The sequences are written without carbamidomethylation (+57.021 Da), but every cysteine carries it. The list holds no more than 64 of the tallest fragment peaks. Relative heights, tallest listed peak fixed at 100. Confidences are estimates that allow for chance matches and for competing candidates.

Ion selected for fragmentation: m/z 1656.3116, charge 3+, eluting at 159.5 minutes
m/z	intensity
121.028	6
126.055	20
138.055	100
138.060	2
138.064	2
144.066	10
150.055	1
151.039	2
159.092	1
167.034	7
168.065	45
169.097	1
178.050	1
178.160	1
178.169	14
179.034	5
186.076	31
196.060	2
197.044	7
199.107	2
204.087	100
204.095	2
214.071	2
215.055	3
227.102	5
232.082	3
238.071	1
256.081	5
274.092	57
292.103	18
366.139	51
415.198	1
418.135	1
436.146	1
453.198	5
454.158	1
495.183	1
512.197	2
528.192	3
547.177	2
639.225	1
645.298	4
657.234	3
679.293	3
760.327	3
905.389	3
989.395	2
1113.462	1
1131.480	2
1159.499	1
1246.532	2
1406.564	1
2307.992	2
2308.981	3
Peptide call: none found

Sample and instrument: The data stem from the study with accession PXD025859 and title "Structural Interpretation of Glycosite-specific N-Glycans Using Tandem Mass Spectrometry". Recorded for this sample: organism: Mus musculus; material: brain; treatment: untreated; extract: C18 desalting, MAX then HILIC glycopeptide enrichment. The digestion used trypsin. Precursors were fragmented using HCD; instrument: Orbitrap Fusion Lumos.